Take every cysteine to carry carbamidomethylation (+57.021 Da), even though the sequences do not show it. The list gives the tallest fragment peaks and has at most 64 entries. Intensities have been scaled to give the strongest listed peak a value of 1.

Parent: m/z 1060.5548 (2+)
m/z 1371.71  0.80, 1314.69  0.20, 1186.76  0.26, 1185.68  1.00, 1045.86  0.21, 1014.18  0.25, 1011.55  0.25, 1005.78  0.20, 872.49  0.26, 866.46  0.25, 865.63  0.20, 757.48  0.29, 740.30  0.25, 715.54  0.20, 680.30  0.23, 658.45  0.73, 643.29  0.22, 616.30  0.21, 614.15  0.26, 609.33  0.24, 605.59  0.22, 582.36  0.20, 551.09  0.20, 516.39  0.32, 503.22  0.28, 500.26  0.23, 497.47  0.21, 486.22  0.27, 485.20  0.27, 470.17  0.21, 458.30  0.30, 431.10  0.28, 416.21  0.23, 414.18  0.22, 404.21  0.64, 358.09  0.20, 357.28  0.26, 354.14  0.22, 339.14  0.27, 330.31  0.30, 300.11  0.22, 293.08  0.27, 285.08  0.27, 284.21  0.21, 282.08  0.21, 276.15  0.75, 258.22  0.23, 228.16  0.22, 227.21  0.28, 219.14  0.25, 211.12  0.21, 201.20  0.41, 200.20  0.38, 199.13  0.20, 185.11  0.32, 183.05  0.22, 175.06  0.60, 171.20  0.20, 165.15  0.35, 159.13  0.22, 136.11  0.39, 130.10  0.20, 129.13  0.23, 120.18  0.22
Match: FQQVFVGEPSVEDTVGILR
Match probability: 98%
Next best: none found
Protein's organism: Mycolicibacterium smegmatis; Observed mass: 2119.095 Da
What each peak is:
y(1)	175.06
b(2)-H2O	258.22
b(2)	276.15
b(3)	404.21
y(4)	458.30
b(4)-H2O	485.20
b(4)	503.22
y(6)	658.45
y(11)	1185.68
y(11) isotope	1186.76
y(12)	1314.69
y(13)	1371.71

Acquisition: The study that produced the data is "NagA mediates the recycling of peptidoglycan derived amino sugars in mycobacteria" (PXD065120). Material from Mycolicibacterium smegmatis was analysed. Sample details: material: whole cells; medium: Middlebrook 7H9; time: mid-exponential phase (OD600 0.8); genotype: wild type. Proteins were subjected to digestion with trypsin. Instrument | Orbitrap Fusion. Fragment masses are of low resolution, good to about 0.5 m/z.